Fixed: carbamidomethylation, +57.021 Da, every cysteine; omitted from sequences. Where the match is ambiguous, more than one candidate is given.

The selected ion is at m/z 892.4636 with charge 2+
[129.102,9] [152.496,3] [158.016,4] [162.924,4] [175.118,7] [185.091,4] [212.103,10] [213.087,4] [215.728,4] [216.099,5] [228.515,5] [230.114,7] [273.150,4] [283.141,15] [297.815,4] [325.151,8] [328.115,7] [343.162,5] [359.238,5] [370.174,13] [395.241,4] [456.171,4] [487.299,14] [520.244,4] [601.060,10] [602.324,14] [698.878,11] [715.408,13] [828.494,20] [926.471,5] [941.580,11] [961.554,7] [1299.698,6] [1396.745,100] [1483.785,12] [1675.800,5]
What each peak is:
175.118: y1
185.091: internal SP
212.103: b3-H2O
213.087: internal PD
230.114: b3
283.141: b4-H2O
328.115: internal PDD
359.238: y3
370.174: b5-H2O
456.171: internal PDDQ
487.299: y4
602.324: y5
698.878: y12^2
715.408: y6
828.494: y7
941.580: y8
1299.698: y11
1396.745: y12
1483.785: y13
Possible identities: {"GATASPDDQLLIDQLAR": 0.99}
Modifications: none
Intensity explained: 75%
Backbone bonds with an ion: 11 of 16
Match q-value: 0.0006

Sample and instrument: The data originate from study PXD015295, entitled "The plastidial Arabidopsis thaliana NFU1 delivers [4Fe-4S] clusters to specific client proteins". Sample species: Arabidopsis thaliana. Sample conditions: material: seedlings; time: 14 days; extract: anti-GFP co-immunoprecipitate. The proteins had been digested by trypsin. Measurements were performed with Q Exactive as the instrument. Charge deconvolution was applied to those fragments whose charge was readable.